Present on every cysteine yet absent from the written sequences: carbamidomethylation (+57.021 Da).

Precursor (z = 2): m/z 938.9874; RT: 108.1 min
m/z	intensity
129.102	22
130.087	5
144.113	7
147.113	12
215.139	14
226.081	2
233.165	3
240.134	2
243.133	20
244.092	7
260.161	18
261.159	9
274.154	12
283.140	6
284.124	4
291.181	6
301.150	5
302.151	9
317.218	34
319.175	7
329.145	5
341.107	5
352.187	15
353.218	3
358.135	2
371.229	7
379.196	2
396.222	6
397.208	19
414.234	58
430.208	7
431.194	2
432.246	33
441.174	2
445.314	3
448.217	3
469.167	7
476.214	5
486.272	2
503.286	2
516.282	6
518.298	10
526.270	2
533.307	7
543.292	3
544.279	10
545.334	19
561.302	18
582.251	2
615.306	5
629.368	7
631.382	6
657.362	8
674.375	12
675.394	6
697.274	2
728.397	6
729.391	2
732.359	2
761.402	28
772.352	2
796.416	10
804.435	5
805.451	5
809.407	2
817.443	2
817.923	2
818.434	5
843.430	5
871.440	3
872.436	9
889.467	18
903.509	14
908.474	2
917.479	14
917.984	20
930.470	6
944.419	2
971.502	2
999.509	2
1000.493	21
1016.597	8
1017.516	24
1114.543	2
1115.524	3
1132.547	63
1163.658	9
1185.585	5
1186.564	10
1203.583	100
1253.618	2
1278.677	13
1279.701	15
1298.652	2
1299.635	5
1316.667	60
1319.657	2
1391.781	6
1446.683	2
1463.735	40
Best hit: LEK[+43.0058]FLADQQSEIDGLK
Estimated confidence: moderate
Lower-ranked matches: [+43.0058]-LEKFLADQQSEIDGLK [very weak]
Same sequence; the site is what is uncertain.
Source protein: Nucleoprotein TPR (TPR, P12270) | Position in protein: 25-40
Ions assigned under the best match: y1-H2O = 129.102, y1-NH3 = 130.087, y1 = 147.113, a2 = 215.139, FL-CO internal = 233.165, b2 = 243.133, DQ internal = 244.092, FL internal = 261.159, EK[+43.0058]-H2O internal = 283.140, K[+43.0058]F-CO internal = 291.181, EK[+43.0058] internal = 301.150, y3 = 317.218, K[+43.0058]F internal = 319.175, b3-H2O = 396.222, b3-NH3 = 397.208, b3 = 414.234, EK[+43.0058]F-H2O internal = 430.208, y4 = 432.246, EK[+43.0058]F internal = 448.217, a4 = 533.307, b4-H2O = 543.292, b4-NH3 = 544.279, y5 = 545.334, b4 = 561.302, b5-NH3 = 657.362, b6-NH3 = 728.397, y7 = 761.402, y14^2 = 817.923, b7-NH3 = 843.430, y8-NH3 = 872.436, y8 = 889.467, p-NH3^2 = 930.470, y9-H2O = 999.509, y9-NH3 = 1000.493, y9 = 1017.516, y10-H2O = 1114.543, y10-NH3 = 1115.524, y10 = 1132.547, b10-H2O = 1185.585, b10-NH3 = 1186.564, y12-H2O = 1298.652, y12-NH3 = 1299.635, y12 = 1316.667, y13 = 1463.735

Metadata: Species of origin: Homo sapiens. Experimental condition: strain: LoVo. Digestion protease: trypsin. Fragmentation was carried out by HCD.